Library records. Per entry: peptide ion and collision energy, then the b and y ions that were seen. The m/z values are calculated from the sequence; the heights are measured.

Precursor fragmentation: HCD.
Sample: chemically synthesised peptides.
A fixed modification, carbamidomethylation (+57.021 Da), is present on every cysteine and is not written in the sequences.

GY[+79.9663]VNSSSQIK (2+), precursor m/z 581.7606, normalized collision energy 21
- mz 147.11, abundance 260, id y1
- mz 260.20, abundance 130, id y2
- mz 301.06, abundance 999, id b2
- mz 388.26, abundance 60, id y3
- mz 400.13, abundance 779, id b3
- mz 431.74, abundance 30, id y8²⁺
- mz 475.29, abundance 200, id y4
- mz 514.17, abundance 340, id b4
- mz 553.25, abundance 40, id y9²⁺
- mz 562.32, abundance 410, id y5
- mz 601.20, abundance 230, id b5
- mz 649.35, abundance 599, id y6
- mz 688.23, abundance 60, id b6
- mz 763.39, abundance 949, id y7
- mz 775.27, abundance 20, id b7
- mz 862.46, abundance 659, id y8
- mz 903.32, abundance 70, id b8
- mz 1016.41, abundance 200, id b9

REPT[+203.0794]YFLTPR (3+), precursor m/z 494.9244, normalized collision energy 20
- mz 243.66, abundance 120, id y4²⁺
- mz 272.17, abundance 200, id y2
- mz 286.15, abundance 150, id b2
- mz 317.19, abundance 380, id y5²⁺
- mz 373.22, abundance 819, id y3
- mz 398.72, abundance 70, id y6²⁺
- mz 486.30, abundance 999, id y4
- mz 633.37, abundance 539, id y5
- mz 796.44, abundance 60, id y6

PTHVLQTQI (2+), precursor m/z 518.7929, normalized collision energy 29
- mz 132.10, abundance 300, id y1
- mz 199.11, abundance 100, id b2
- mz 260.16, abundance 200, id y2
- mz 336.17, abundance 310, id b3
- mz 338.69, abundance 500, id b6²⁺
- mz 361.21, abundance 250, id y3
- mz 389.22, abundance 430, id b7²⁺
- mz 435.24, abundance 999, id b4
- mz 453.25, abundance 280, id b8²⁺
- mz 548.32, abundance 909, id b5
- mz 676.38, abundance 919, id b6
- mz 777.43, abundance 649, id b7
- mz 905.48, abundance 360, id b8

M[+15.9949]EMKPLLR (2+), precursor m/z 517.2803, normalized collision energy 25
- mz 175.12, abundance 210, id y1
- mz 277.09, abundance 390, id b2
- mz 288.20, abundance 30, id y2
- mz 379.24, abundance 130, id y6²⁺
- mz 408.13, abundance 340, id b3
- mz 443.76, abundance 40, id y7²⁺
- mz 498.34, abundance 999, id y4
- mz 536.22, abundance 60, id b4
- mz 626.43, abundance 400, id y5
- mz 757.48, abundance 529, id y6
- mz 859.44, abundance 70, id b7
- mz 886.52, abundance 80, id y7

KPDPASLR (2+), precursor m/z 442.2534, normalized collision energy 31
- mz 175.12, abundance 70, id y1
- mz 226.15, abundance 60, id b2
- mz 272.17, abundance 80, id y5²⁺
- mz 341.18, abundance 80, id b3
- mz 375.24, abundance 10, id y3
- mz 378.21, abundance 70, id y7²⁺
- mz 446.27, abundance 20, id y4
- mz 543.32, abundance 999, id y5
- mz 658.35, abundance 120, id y6
- mz 755.40, abundance 370, id y7

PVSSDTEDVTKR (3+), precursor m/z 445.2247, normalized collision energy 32
- mz 175.12, abundance 370, id y1
- mz 197.13, abundance 350, id b2
- mz 202.63, abundance 40, id y3²⁺
- mz 252.17, abundance 130, id y4²⁺
- mz 284.16, abundance 120, id b3
- mz 303.21, abundance 150, id y2
- mz 309.68, abundance 120, id y5²⁺
- mz 371.19, abundance 50, id b4
- mz 374.20, abundance 60, id y6²⁺
- mz 404.26, abundance 789, id y3
- mz 424.73, abundance 310, id y7²⁺
- mz 482.24, abundance 260, id y8²⁺
- mz 486.22, abundance 270, id b5
- mz 503.33, abundance 529, id y4
- mz 525.76, abundance 340, id y9²⁺
- mz 569.27, abundance 999, id y10²⁺
- mz 587.27, abundance 90, id b6
- mz 618.36, abundance 989, id y5
- mz 618.81, abundance 200, id y11²⁺
- mz 747.40, abundance 500, id y6
- mz 831.34, abundance 100, id b8
- mz 848.45, abundance 360, id y7
- mz 963.47, abundance 310, id y8
- mz 1050.51, abundance 170, id y9
- mz 1137.54, abundance 100, id y10

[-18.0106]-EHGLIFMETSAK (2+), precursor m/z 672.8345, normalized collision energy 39
- mz 147.11, abundance 140, id y1
- mz 218.15, abundance 120, id y2
- mz 249.10, abundance 619, id b2
- mz 305.18, abundance 160, id y3
- mz 306.12, abundance 999, id b3
- mz 406.23, abundance 200, id y4
- mz 419.20, abundance 450, id b4
- mz 532.29, abundance 170, id b5
- mz 535.27, abundance 80, id y5
- mz 666.31, abundance 90, id y6
- mz 679.36, abundance 70, id b6
- mz 810.40, abundance 20, id b7
- mz 813.38, abundance 140, id y7
- mz 926.47, abundance 60, id y8
- mz 1039.55, abundance 10, id y9
- mz 1096.57, abundance 30, id y10

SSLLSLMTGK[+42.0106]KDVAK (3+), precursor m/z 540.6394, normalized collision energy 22
- mz 175.07, abundance 140, id b2
- mz 288.16, abundance 110, id b3
- mz 401.24, abundance 50, id b4
- mz 444.76, abundance 20, id y8²⁺
- mz 510.28, abundance 50, id y9²⁺
- mz 566.82, abundance 100, id y10²⁺
- mz 610.34, abundance 869, id y11²⁺
- mz 666.88, abundance 999, id y12²⁺
- mz 723.42, abundance 879, id y13²⁺
- mz 766.94, abundance 120, id y14²⁺
- mz 888.51, abundance 10, id y8

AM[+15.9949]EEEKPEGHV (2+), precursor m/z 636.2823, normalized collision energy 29
- mz 219.08, abundance 589, id b2
- mz 255.15, abundance 200, id y2
- mz 312.17, abundance 220, id y3
- mz 348.12, abundance 250, id b3
- mz 477.16, abundance 190, id b4
- mz 527.25, abundance 280, id y9²⁺
- mz 538.26, abundance 999, id y5
- mz 577.74, abundance 440, id b10²⁺
- mz 600.76, abundance 380, id y10²⁺
- mz 606.21, abundance 140, id b5
- mz 666.36, abundance 460, id y6
- mz 734.30, abundance 60, id b6
- mz 795.40, abundance 410, id y7
- mz 924.44, abundance 420, id y8
- mz 960.40, abundance 110, id b8
- mz 1017.42, abundance 150, id b9
- mz 1053.48, abundance 969, id y9

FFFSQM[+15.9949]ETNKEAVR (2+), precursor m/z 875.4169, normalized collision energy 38
- mz 175.12, abundance 460, id y1
- mz 274.19, abundance 110, id y2
- mz 295.14, abundance 999, id b2
- mz 345.22, abundance 500, id y3
- mz 442.21, abundance 60, id b3
- mz 474.27, abundance 270, id y4
- mz 529.24, abundance 40, id b4
- mz 547.27, abundance 40, id y9²⁺
- mz 602.36, abundance 210, id y5
- mz 654.81, abundance 110, id y11²⁺
- mz 716.40, abundance 280, id y6
- mz 728.35, abundance 50, id y12²⁺
- mz 817.45, abundance 559, id y7
- mz 946.50, abundance 569, id y8
- mz 1093.53, abundance 120, id y9
- mz 1221.59, abundance 40, id y10
- mz 1308.62, abundance 110, id y11

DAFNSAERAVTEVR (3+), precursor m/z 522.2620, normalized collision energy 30
- mz 175.12, abundance 60, id y1
- mz 187.07, abundance 170, id b2
- mz 274.19, abundance 210, id y2
- mz 334.14, abundance 30, id b3
- mz 403.23, abundance 20, id y3
- mz 415.75, abundance 40, id y7²⁺
- mz 446.20, abundance 10, id b8²⁺
- mz 480.27, abundance 60, id y8²⁺
- mz 504.28, abundance 110, id y4
- mz 515.79, abundance 140, id y9²⁺
- mz 559.30, abundance 450, id y10²⁺
- mz 603.35, abundance 30, id y5
- mz 616.32, abundance 999, id y11²⁺
- mz 674.38, abundance 30, id y6
- mz 689.86, abundance 929, id y12²⁺
- mz 695.83, abundance 10, id b13²⁺
- mz 725.38, abundance 10, id y13²⁺

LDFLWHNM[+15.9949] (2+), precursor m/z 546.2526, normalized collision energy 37
- mz 166.05, abundance 200, id y1
- mz 229.12, abundance 579, id b2
- mz 280.10, abundance 370, id y2
- mz 376.19, abundance 280, id b3
- mz 417.16, abundance 999, id y3
- mz 603.23, abundance 519, id y4
- mz 716.32, abundance 200, id y5
- mz 863.39, abundance 140, id y6
- mz 978.41, abundance 120, id y7

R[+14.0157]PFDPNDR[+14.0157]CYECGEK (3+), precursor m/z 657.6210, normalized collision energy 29
- mz 147.11, abundance 130, id y1
- mz 276.16, abundance 20, id y2
- mz 333.18, abundance 50, id y3
- mz 493.21, abundance 70, id y4
- mz 513.76, abundance 20, id b8²⁺
- mz 530.27, abundance 669, id b4
- mz 558.23, abundance 130, id y8²⁺
- mz 593.77, abundance 20, id b9²⁺
- mz 672.77, abundance 10, id y10²⁺
- mz 721.30, abundance 999, id y11²⁺
- mz 739.83, abundance 170, id b11²⁺
- mz 819.84, abundance 70, id b12²⁺
- mz 848.35, abundance 110, id b13²⁺
- mz 856.39, abundance 60, id b7
- mz 900.87, abundance 40, id y14²⁺
- mz 912.88, abundance 230, id b14²⁺
- mz 945.34, abundance 30, id y7